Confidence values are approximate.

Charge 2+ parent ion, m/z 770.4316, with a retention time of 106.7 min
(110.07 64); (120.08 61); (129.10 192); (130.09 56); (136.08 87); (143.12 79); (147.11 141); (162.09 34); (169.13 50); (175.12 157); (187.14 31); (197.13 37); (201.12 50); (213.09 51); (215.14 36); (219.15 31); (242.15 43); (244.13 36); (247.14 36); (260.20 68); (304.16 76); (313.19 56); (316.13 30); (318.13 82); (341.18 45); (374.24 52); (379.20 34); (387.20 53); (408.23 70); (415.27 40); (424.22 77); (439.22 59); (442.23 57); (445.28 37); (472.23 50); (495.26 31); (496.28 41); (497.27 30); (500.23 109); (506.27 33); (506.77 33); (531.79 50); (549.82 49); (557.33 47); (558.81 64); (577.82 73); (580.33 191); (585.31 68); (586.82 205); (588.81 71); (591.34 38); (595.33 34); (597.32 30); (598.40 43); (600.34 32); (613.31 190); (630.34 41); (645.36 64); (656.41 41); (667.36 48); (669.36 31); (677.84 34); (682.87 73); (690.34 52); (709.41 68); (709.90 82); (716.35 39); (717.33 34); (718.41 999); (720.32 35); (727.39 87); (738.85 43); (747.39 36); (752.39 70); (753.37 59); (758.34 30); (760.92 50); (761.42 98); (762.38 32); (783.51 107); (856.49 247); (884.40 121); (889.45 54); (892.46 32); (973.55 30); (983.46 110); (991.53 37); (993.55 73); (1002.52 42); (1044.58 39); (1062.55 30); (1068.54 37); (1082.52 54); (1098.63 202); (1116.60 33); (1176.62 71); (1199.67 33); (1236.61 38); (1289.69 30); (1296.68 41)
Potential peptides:
  SGPVTPW[Dioxidation]GKPALGLK - about even
Observed mass: 1538.849 Da
Peak annotations: 129.10 = y1-H2O | 130.09 = y1-NH3 | 147.11 = y1 | 242.15 = internal ALG | 260.20 = y2 | 313.19 = a4 | 341.18 = b4 | 424.22 = b5-H2O | 442.23 = b5 | 549.82 = y10²⁺ | 591.34 = y11-H2O²⁺ | 598.40 = y6 | 600.34 = y11²⁺ | 718.41 = y14-NH3²⁺ | 761.42 = parent-H2O²⁺ | 783.51 = y8 | 1098.63 = y10 | 1199.67 = y11

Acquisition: Sample conditions: organism: Synechococcus; treatment: uninfected. The peptides result from digestion with trypsin. Measured on Q Exactive (HCD).